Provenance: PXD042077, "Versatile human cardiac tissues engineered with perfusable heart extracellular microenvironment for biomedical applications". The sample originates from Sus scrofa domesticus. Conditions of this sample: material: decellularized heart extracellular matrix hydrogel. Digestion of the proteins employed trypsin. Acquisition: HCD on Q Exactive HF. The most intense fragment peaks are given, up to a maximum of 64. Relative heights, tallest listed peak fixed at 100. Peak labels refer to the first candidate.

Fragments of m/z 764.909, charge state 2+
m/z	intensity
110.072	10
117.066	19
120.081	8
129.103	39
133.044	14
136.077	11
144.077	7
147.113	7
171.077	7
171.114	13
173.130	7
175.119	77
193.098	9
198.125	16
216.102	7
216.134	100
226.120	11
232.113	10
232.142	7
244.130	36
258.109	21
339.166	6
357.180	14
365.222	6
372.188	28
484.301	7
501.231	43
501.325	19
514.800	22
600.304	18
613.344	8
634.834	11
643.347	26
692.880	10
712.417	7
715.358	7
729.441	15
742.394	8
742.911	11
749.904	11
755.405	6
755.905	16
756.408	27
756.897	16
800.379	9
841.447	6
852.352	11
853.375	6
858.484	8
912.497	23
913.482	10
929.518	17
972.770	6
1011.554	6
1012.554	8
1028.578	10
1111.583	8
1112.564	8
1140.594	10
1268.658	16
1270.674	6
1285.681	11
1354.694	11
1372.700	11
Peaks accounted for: 117.07 = a1, 171.11 = internal VA, 175.12 = y1, 216.13 = a2, 226.12 = b2-18, 244.13 = b2, 258.11 = internal QE, 339.17 = internal VQE-18, 357.18 = internal VQE, 365.22 = y6^2, 372.19 = b3, 484.30 = y4-17, 501.23 = b4, 501.33 = y4, 514.80 = y9^2, 600.30 = b5, 613.34 = y5-17, 634.83 = y11-17^2, 643.35 = y11^2, 692.88 = y12^2, 712.42 = y6-17, 729.44 = y6, 755.91 = p-18^2, 756.41 = p-18^2 M+1, 800.38 = b7, 841.45 = y7-17, 858.48 = y7, 912.50 = y8-17, 929.52 = y8, 1011.55 = y9-17, 1012.55 = y9-17 M+1, 1028.58 = y9, 1140.59 = y10-17, 1268.66 = y11-17, 1285.68 = y11, 1354.69 = b12
Assignment: [+57.0215]-SVQEVAEVEAVRR
Match confidence: probable
Modified residues: carbamidomethylation on the N-terminus | Monoisotopic mass: 1527.8005 Da | Matched intensity: 71% | Backbone bonds with an ion: 9 of 12 | Residues whose order the peaks leave open: V8-E9, A10-R12